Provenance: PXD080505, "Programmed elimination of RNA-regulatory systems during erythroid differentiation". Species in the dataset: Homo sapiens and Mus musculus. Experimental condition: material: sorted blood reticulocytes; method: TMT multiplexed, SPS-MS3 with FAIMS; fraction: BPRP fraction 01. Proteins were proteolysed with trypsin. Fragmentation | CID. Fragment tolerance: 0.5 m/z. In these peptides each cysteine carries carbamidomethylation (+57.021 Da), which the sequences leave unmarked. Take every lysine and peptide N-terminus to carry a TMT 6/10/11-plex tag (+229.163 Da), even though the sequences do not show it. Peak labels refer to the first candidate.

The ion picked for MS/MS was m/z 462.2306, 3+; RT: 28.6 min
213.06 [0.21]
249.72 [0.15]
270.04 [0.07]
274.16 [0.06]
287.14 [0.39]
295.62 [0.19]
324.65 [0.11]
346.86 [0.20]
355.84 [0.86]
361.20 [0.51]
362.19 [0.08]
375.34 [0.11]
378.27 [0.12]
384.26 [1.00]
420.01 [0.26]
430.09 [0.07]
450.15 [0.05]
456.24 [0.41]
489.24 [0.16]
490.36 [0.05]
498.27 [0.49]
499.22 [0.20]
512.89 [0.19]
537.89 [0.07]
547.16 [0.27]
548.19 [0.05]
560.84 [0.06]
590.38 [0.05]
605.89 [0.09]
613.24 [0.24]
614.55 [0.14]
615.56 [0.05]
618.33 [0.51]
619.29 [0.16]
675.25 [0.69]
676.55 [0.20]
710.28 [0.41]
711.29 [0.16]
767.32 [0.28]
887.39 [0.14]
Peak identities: y6 2+ (384.26); y5 2+ (355.84); b4 (675.25); b3 (618.33); y2 or b1 (361.20); y3 (498.27); y5 (710.28); precursor-H2O 3+ (456.24); y6 (767.32); b2 (547.16); y7 2+ (420.01); y4 (613.24); y3 isotope (499.22); y5-H2O 2+ (346.86); y8 2+ or b7 2+ (512.89); b3 isotope (619.29); y5 isotope (711.29); y3 2+ (249.72); b6 (887.39); y6-H2O 2+ (375.34); b8 2+ (605.89); b2 isotope (548.19); a3 (590.38)
ID: MWAGPDHWR, near certain
Molecular formula: C61[13C]4H90N17[15N]O14S | Error: -0.7 ppm | Share of listed intensity explained: 78% | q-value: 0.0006 | Observed mass: 1383.670 Da | Residues whose order the peaks leave open: M1-W2, H7-W8